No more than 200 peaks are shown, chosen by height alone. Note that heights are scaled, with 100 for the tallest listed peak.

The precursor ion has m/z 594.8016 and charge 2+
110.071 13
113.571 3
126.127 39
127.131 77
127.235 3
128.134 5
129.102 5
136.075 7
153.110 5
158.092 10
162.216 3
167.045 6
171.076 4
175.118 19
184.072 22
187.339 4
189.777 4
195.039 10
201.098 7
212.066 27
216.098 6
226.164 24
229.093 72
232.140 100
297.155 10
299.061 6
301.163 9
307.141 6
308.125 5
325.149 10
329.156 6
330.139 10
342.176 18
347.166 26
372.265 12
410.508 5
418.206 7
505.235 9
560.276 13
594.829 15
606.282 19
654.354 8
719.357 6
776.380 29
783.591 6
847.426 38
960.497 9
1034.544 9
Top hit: NNIAGITSAN(deam)GR - 0.99
Modifications: deamidation on N10
Formula: C47H81N17O19
Monoisotopic mass: 1187.5895 Da
Source protein: Phosphoribosylformylglycinamidine synthase subunit PurQ (purQ, A0AA45L284)
Measured neutral mass: 1187.589 Da
Order not fixed by the main ion series: G5-I6
Peak identities: 158.092 (y1-NH3), 175.118 (y1), 201.098 (a2), 212.066 (b2-NH3), 229.093 (b2), 232.140 (y2), 325.149 (b3-NH3), 329.156 (y3-H2O), 330.139 (y3-NH3), 342.176 (b3), 347.166 (y3), 418.206 (y4), 505.235 (y5), 606.282 (y6), 776.380 (y8), 847.426 (y9)

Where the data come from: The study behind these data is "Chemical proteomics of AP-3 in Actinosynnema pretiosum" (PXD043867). The sample under study is from Actinosynnema pretiosum. The sample: strain: ATCC 31280; material: mycelium cell lysate; genotype: wild type; extract: photoaffinity probe pull-down, streptavidin enrichment; tmt mix: dead-YNE control probe (126) and QG-YNE AP-3 probe (127). Enzyme used for proteolysis: trypsin. Data were collected with HCD fragmentation on Orbitrap Fusion Lumos.